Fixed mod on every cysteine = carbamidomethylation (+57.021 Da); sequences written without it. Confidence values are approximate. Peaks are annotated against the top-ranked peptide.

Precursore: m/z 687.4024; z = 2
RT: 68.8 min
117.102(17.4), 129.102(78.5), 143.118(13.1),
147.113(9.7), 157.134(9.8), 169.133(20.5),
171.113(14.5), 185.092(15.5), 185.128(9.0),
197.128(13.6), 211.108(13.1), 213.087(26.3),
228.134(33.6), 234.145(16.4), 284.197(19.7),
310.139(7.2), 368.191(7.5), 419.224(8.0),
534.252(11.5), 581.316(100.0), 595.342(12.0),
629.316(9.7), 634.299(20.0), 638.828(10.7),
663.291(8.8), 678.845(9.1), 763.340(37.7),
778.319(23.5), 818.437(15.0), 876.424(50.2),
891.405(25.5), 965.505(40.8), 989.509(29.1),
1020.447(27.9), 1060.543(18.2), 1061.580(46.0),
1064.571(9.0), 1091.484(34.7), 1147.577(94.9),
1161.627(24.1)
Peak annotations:
y1-H2O: 129.10
y10: 1061.58
y11++: 595.34
a2: 157.13
y1: 147.11
b2: 185.13
Proposed peptide: AIKPFGGINVVMK 0.90
Modified residues: none; Chemical formula: C64H108N16O15S; Matched intensity: 17%; Bond coverage: 3 of 12; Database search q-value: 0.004; From protein: Formate acetyltransferase (pflB, A0A412PH11); Protein positions: 101-113; Protein's organism: Bacteroides intestinalis; Observed mass: 1372.790 Da
Probably co-isolated: VQSALLEAMQER, charge 2, m/z 687.85; its peaks: b2 228.13, y5 634.30, y6 763.34, y7 876.42, y8 989.51, y9 1060.54, y10 1147.58

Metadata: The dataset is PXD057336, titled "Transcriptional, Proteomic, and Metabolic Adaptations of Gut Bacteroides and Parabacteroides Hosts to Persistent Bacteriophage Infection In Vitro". Digestion: trypsin. Instrument and fragmentation method: Orbitrap Exploris 480, HCD.